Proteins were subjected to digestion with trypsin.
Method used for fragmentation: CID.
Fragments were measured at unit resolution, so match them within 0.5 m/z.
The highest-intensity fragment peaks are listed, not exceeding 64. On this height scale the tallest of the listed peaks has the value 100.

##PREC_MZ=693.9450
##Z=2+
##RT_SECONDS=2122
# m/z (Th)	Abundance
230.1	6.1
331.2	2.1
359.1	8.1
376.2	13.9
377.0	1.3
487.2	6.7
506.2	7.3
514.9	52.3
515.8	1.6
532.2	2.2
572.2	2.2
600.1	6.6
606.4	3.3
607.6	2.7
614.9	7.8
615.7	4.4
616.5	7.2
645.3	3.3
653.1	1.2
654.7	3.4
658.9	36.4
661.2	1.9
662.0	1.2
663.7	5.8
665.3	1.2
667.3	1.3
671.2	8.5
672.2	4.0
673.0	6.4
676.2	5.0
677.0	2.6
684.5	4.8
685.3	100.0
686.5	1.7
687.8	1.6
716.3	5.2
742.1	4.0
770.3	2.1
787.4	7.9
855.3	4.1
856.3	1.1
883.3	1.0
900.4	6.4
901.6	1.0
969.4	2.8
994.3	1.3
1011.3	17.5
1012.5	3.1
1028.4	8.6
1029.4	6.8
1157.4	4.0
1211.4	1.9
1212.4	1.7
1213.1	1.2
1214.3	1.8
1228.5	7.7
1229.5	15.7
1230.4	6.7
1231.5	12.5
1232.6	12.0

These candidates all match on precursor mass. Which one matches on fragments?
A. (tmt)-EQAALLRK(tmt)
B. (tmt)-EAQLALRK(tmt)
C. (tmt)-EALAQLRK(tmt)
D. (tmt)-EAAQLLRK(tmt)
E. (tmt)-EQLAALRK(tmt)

Answer: E ((tmt)-EQLAALRK(tmt)).

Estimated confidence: secure
Peak annotations:
b1 or y1-NH3: 359.1
y1: 376.2
y1 M+1: 377.0
b2: 487.2
y7++: 514.9
y2: 532.2
a3: 572.2
b3: 600.1
y3: 645.3
b4: 671.2
b4 M+1: 672.2
y4: 716.3
b5: 742.1
y5-NH3: 770.3
y5: 787.4
b6: 855.3
b6 M+1: 856.3
y6: 900.4
b7-NH3: 994.3
b7: 1011.3
b7 M+1: 1012.5
y7: 1028.4
y7 M+1: 1029.4